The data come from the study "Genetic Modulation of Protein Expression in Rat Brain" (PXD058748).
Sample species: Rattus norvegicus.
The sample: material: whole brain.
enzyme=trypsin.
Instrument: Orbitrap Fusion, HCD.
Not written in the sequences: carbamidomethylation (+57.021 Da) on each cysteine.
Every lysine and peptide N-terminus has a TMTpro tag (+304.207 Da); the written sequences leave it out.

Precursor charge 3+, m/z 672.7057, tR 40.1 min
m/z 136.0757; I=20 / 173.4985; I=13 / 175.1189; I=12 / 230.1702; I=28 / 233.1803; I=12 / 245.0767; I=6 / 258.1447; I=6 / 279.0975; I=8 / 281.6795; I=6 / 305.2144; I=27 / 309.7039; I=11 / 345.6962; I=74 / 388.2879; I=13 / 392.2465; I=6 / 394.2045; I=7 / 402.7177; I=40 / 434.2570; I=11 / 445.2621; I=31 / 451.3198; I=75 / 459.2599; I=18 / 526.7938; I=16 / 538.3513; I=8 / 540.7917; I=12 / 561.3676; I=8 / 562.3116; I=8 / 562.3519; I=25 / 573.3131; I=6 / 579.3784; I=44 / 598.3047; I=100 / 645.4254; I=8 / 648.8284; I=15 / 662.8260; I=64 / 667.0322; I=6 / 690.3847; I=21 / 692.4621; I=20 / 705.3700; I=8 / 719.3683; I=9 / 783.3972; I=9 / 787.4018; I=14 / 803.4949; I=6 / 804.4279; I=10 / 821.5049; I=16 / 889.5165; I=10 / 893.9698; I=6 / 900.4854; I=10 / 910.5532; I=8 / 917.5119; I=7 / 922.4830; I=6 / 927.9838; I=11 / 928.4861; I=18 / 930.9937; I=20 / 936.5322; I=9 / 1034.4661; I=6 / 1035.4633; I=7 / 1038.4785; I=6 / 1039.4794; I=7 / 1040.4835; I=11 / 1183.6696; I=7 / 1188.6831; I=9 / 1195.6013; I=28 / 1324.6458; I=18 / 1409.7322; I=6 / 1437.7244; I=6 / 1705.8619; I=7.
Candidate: RNDNIYDELQK (firm, 99%)
Modified residues: only the fixed ones; Formula: C75[13C]14H144N20[15N]4O28; Theoretical neutral mass: 2015.0933 Da; Mass error: +1.0 ppm; Explained intensity: 68%; Bond coverage: 8 of 10; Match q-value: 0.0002; Measured neutral mass: 2015.095 Da; Stretches of unproven order: R1-D3
Annotated peaks:
m/z 136.0757; I=20 immonium Y / 173.4985; I=13 unassigned / 175.1189; I=12 unassigned / 230.1702; I=28 unassigned / 233.1803; I=12 unassigned / 245.0767; I=6 internal DE / 258.1447; I=6 unassigned / 279.0975; I=8 internal YD / 281.6795; I=6 y_2-NH3++ / 305.2144; I=27 intact tag / 309.7039; I=11 unassigned / 345.6962; I=74 b_3++ / 388.2879; I=13 unassigned / 392.2465; I=6 unassigned / 394.2045; I=7 b_4-NH3++ / 402.7177; I=40 b_4++ / 434.2570; I=11 unassigned / 445.2621; I=31 unassigned / 451.3198; I=75 y_1 / 459.2599; I=18 b_5++ / 526.7938; I=16 unassigned / 538.3513; I=8 unassigned / 540.7917; I=12 b_6++ / 561.3676; I=8 y_2-H2O / 562.3116; I=8 unassigned / 562.3519; I=25 y_2-NH3 / 573.3131; I=6 unassigned / 579.3784; I=44 y_2 / 598.3047; I=100 b_7++ / 645.4254; I=8 unassigned / 648.8284; I=15 unassigned / 662.8260; I=64 b_8++ / 667.0322; I=6 precursor-NH3+++ / 690.3847; I=21 b_3 / 692.4621; I=20 y_3 / 705.3700; I=8 unassigned / 719.3683; I=9 b_9++ / 783.3972; I=9 b_10++ / 787.4018; I=14 b_4-NH3 / 803.4949; I=6 y_4-H2O / 804.4279; I=10 b_4 / 821.5049; I=16 y_4 / 889.5165; I=10 a_5 / 893.9698; I=6 unassigned / 900.4854; I=10 b_5-NH3 / 910.5532; I=8 unassigned / 917.5119; I=7 b_5 / 922.4830; I=6 unassigned / 927.9838; I=11 unassigned / 928.4861; I=18 unassigned / 930.9937; I=20 unassigned / 936.5322; I=9 y_5 / 1034.4661; I=6 unassigned / 1035.4633; I=7 unassigned / 1038.4785; I=6 unassigned / 1039.4794; I=7 unassigned / 1040.4835; I=11 unassigned / 1183.6696; I=7 unassigned / 1188.6831; I=9 unassigned / 1195.6013; I=28 b_7 / 1324.6458; I=18 b_8 / 1409.7322; I=6 a_9 / 1437.7244; I=6 b_9 / 1705.8619; I=7 unassigned.